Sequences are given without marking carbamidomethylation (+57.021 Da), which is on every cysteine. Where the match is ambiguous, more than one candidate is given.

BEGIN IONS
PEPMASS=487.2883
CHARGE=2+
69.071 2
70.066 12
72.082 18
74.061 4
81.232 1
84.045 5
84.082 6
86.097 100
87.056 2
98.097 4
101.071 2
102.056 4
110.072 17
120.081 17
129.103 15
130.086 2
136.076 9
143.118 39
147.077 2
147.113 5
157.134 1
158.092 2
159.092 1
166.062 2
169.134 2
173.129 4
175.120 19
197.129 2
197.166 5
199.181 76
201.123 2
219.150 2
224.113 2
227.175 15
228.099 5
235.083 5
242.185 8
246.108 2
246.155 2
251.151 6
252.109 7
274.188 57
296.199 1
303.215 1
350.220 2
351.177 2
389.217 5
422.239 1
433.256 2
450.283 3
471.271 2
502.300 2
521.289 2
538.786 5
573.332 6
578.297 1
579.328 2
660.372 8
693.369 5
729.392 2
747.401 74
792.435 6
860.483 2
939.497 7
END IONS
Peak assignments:
  175.120 y1
  274.188 y2
  389.217 y3
  502.300 y4
  573.332 y5
  660.372 y6
  747.401 y7
  860.483 y8
  227.175 b2
  158.092 y1-NH3
  729.392 y7-H2O
  296.199 b3-H2O
  199.181 a2
  173.129 int IS-CO
  201.123 int IS
  228.099 int SSA-H2O
  246.108 int SSA
  72.082 immonium V
  86.097 immonium L/I
Sequence: LISSAIDVR
Match confidence: near certain, 99%
Modified residues: none
Elemental formula: C42H76N12O14
Precursor error: +1.7 ppm
Backbone bonds with an ion: 8 of 8
Measured neutral mass: 972.562 Da

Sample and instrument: The analysed material came from Verticillium dahliae JR2. The sample: strain: JR2; material: mycelium; medium: potato dextrose medium; time: 72 h growth; extract: GFP-Trap affinity pull-down. Enzymatic digestion was performed using trypsin. The mass spectrometer was Q Exactive HF. Fragments with a clear isotope pattern were recalculated as singly charged ions.